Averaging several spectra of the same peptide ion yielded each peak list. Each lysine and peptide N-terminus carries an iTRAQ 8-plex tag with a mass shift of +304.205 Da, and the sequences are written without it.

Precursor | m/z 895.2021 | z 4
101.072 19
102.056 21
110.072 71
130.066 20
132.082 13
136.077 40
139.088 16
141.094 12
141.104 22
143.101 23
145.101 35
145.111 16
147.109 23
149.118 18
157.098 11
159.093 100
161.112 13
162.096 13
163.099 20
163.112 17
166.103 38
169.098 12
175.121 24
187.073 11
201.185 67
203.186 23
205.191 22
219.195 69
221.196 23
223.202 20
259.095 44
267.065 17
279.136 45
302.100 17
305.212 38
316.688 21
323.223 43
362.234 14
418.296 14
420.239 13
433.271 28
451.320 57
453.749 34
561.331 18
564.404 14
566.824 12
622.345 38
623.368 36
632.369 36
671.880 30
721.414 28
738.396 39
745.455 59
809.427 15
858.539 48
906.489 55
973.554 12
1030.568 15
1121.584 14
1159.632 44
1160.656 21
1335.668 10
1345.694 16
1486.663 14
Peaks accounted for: 101.072 (imm Q), 102.056 (imm E), 159.093 (imm W), 302.100 (int(N[+0.9840]GE)), 305.212 (intact tag), 433.271 (b1), 451.320 (y1), 453.749 (y6++), 561.331 (b2), 623.368 (y3), 632.369 (b3), 738.396 (y4), 745.455 (b4), 809.427 (y5), 858.539 (b5), 906.489 (y6), 973.554 (b6), 1030.568 (b7), 1121.584 (y8), 1159.632 (b8), 1335.668 (y10), 1345.694 (b9)
Candidate sequences: {"QQALIN[+0.9840]GEWLDANNGEAIDVTNPAN[+0.9840]GDK": "99%"}
Elemental formula: C139[13C]14H241N41[15N]2O55 | Calculated mass: 3576.7794 Da | Matched intensity: 41% | Bonds covered: 16 of 27 | Species: Escherichia coli | Order not fixed by the main ion series: L10-I18, D19-V20, T21-N22, G26-D27

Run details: In terms of species, the sample is from Escherichia coli. Fragmentation method: HCD.